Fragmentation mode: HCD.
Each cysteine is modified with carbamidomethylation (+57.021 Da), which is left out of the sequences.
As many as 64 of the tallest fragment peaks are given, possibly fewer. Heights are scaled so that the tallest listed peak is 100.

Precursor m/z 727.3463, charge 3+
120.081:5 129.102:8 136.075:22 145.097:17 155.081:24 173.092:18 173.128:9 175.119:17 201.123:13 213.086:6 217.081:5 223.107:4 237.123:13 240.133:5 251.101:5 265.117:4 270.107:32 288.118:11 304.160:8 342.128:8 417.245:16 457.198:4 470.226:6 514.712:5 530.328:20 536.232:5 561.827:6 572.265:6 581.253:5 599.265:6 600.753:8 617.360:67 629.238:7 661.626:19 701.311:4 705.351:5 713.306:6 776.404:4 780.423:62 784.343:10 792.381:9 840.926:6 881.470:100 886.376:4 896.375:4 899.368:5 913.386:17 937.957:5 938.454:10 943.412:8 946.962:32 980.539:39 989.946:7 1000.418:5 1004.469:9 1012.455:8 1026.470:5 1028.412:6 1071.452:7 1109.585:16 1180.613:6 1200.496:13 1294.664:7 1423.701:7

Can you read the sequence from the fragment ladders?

The neutral mass calculated from the precursor m/z 727.3463 and charge 3+ is 2179.017 Da.

Reading from the C-terminal end, the y series starts at water plus a proton (19.018):
y1 175.119: +156.101 = R
y2 304.160: +129.041 = E
y3 417.245: +113.085 = L/I
y4 530.328: +113.083 = L/I
y5 617.360: +87.032 = S
y6 780.423: +163.063 = Y
y7 881.470: +101.047 = T
y8 980.539: +99.069 = V
y9 1109.585: +129.046 = E
y10 1180.613: +71.028 = A
y11 1294.664: +114.051 = N
y12 1423.701: +129.037 = E
Last y ion to whole peptide (MH+): 756.32 = a stretch of undetermined residues

b ions read from the N-terminal end; the starting point is a proton (1.007):
b2 173.092: +172.085 = a gap that may be A + T (this step gives no order)
b3 288.118: +115.026 = D
b 629.238: +341.120 = a stretch of undetermined residues
b 886.376: +257.138 = a gap that may be E + K, or R + T (this step gives no order)
b 1000.418: +114.042 = N
b 1071.452: +71.034 = A
b 1200.496: +129.044 = E

Across the two ladders, b 629.238 to the complement of y 1423.701: 128.09 = K

Sequence with mass gaps: [172.085]D[341.120]KENAEVTYSLLER. L = Leu or Ile.

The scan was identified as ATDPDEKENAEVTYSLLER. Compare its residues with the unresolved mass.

AT weighs 172.085, for the gap of 172.085.
PDE weighs 341.122, for the gap of 341.120.
Total: 2179.028 Da calculated, 2179.017 Da from the precursor.

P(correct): 99%
Peak labels: y7 881.470; y5 617.360; y6 780.423; y8 980.539; y16(2+) 946.962; b3-H2O 270.107; b2-H2O 155.081; Imm-Y 136.075; y4 530.328; b2 173.092; y1 175.119; a2 145.097; y3 417.245; y9 1109.585; b11 1200.496; int(TY-CO) 237.123; int(VT) 201.123; b3 288.118; y16-NH3(2+) 938.454; int(VT-CO) 173.128; y17(2+) 1004.469; int(PDE) 342.128; b11(2+) 600.753; y2 304.160; y11 1294.664; b6 629.238; b10 1071.452; y12 1423.701; y14(2+) 840.926; int(PDEK) 470.226; int(DP) 213.086; int(PDEKE) 599.265; y10 1180.613; int(PDEKEN) 713.306; int(TD) 217.081; y16-H2O(2+) 937.957; int(YS) 251.101; b9 1000.418; b10(2+) 536.232; y13(2+) 776.404; b8 886.376; int(YS-CO) 223.107; int(TY) 265.117